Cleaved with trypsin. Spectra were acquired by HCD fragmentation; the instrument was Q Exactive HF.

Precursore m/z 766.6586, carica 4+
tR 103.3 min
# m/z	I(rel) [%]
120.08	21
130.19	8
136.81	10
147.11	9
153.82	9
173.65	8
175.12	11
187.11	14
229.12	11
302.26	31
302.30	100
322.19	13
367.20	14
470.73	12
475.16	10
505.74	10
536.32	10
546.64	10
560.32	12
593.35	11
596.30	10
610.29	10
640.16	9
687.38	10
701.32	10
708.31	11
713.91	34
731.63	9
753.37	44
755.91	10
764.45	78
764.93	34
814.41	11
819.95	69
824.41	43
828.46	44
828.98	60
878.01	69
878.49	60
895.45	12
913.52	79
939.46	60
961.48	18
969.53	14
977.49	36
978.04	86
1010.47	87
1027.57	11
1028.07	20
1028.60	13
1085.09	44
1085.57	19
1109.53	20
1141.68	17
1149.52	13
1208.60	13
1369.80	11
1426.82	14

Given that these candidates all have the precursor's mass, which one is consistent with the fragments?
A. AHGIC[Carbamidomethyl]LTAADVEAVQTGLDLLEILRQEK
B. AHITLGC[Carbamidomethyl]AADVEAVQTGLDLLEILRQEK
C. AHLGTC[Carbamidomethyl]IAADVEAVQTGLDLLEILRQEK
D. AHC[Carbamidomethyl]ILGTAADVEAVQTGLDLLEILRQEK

Option: B; peptide: AHITLGC[Carbamidomethyl]AADVEAVQTGLDLLEILRQEK. Totals of matched b and y ions: 20 for A, 23 for B, 21 for C and 20 for D.

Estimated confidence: high
Annotated peaks: {"b10": 1010.47, "y17²⁺": 978.04, "y16²⁺": 913.52, "y13²⁺": 764.45, "y14-NH3²⁺": 819.95, "y15²⁺": 878.01, "b7": 753.37, "y14²⁺": 828.46, "y19²⁺": 1085.09, "b8": 824.41, "y12²⁺": 713.91, "y18²⁺ iso1": 1028.07, "b11": 1109.53, "y9": 1141.68, "y12": 1426.82, "y17-NH3²⁺": 969.53, "b3": 322.19, "y8": 1028.60, "b9": 895.45, "y4": 560.32, "y18²⁺": 1027.57, "internal VE": 229.12, "b6": 593.35, "y11": 1369.80, "b5": 536.32, "b10²⁺": 505.74, "y1": 147.11}